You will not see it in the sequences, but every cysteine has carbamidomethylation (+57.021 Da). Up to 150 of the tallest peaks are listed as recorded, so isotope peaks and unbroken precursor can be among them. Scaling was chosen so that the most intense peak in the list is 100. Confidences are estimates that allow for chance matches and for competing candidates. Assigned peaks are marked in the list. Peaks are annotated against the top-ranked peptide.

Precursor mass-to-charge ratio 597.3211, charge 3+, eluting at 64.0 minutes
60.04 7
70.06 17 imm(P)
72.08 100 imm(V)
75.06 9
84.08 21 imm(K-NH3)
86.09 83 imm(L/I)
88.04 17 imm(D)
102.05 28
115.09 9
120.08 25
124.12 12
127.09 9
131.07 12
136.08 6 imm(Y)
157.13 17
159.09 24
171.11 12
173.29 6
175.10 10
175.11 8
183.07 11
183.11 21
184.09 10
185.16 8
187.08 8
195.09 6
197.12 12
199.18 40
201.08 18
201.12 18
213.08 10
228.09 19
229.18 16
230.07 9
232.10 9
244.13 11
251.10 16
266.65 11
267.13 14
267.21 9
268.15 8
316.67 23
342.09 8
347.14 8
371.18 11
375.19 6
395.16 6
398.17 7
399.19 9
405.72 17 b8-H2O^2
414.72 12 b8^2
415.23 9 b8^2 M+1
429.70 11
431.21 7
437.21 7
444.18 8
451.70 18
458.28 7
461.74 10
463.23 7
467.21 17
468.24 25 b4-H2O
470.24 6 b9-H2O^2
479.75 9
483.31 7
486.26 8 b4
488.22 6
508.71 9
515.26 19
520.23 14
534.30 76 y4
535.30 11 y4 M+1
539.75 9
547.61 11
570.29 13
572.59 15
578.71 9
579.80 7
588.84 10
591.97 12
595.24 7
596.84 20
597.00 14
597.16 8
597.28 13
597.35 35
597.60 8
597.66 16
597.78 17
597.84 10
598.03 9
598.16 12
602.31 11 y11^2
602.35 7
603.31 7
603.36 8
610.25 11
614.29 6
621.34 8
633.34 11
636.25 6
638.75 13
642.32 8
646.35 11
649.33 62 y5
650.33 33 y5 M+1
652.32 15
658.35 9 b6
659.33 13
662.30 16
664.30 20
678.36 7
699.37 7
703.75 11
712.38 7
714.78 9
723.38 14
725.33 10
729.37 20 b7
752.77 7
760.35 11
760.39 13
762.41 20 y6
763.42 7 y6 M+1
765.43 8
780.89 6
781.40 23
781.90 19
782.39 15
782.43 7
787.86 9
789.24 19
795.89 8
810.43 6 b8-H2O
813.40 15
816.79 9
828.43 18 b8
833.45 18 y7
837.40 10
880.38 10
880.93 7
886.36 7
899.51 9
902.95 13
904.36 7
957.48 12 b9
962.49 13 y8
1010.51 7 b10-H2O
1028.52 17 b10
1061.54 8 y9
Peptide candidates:
1. EKIDTAAVEALDPYVR (0.90)
Elemental formula: C79H128N20O27
Monoisotopic mass: 1788.9258 Da
Precursor mass error: +8.8 ppm
Explained intensity: 32%
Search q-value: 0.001
From protein: C2H2-type domain-containing protein (L484_022506, W9QUS4)
Position in protein: 485-500
Residues the ladder does not order: E1-D4, P13-R16

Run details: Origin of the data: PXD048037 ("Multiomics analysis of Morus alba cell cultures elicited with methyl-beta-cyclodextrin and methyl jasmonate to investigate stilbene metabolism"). The sample is from Morus alba. Recorded for this sample: material: suspension culture cells; extract: total protein, phenol extraction, tryptic digest. Peptides were generated by digestion with trypsin. Tandem mass spectra were obtained on 6550 iFunnel Q-TOF LC/MS by means of CID fragmentation.